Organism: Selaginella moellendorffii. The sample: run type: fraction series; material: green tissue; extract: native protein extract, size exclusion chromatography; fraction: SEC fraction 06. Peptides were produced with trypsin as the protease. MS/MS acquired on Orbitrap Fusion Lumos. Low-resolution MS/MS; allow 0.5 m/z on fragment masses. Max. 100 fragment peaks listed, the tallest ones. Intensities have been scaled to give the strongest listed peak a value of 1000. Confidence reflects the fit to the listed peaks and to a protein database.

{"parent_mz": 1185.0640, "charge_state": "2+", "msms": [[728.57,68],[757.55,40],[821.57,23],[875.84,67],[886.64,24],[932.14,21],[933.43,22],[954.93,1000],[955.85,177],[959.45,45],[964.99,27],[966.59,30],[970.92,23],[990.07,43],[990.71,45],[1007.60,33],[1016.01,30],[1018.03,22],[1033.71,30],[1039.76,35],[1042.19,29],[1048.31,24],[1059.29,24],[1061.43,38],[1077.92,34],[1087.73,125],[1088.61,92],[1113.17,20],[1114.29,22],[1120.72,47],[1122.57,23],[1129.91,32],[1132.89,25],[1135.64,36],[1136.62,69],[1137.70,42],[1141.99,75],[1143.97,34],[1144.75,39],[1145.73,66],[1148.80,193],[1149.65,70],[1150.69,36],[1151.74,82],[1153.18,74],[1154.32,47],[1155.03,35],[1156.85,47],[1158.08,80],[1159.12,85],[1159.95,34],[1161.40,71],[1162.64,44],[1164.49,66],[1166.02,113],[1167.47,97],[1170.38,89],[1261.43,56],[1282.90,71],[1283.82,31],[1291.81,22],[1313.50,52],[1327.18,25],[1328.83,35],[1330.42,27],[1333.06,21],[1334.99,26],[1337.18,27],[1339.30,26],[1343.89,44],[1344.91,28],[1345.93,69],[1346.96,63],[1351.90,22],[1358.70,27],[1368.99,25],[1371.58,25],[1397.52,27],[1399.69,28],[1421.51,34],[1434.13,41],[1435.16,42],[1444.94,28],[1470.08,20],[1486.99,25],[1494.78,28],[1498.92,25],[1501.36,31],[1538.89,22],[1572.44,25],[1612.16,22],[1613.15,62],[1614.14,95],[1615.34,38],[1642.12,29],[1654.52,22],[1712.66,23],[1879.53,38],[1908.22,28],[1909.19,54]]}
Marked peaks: y6 728.57, y7 +F 875.84, y8 +D 990.71, y9 +P 1087.73, y11 +EE 1345.93, y12 +V 1444.94, y14 +PA 1613.15, y17 +PPT 1908.22, y17++ 954.93, b8 757.55, b13 1282.90, b16 +PDF 1642.12, y11-NH3 1328.83, a16 1614.14, y9 isotope 1088.61, b13 isotope 1283.82, y11 isotope 1346.96
Best candidate: ESSSAPPTPAVEEPDFPDEIVR
Chance of being right: 0.99
Mods: none
Chemical formula: C103H157N25O39
Precursor error: +2.7 ppm
Share of listed intensity explained: 36%
Cleavages seen: 8 of 21
Species: Selaginella moellendorffii
Neutral mass: 2368.113 Da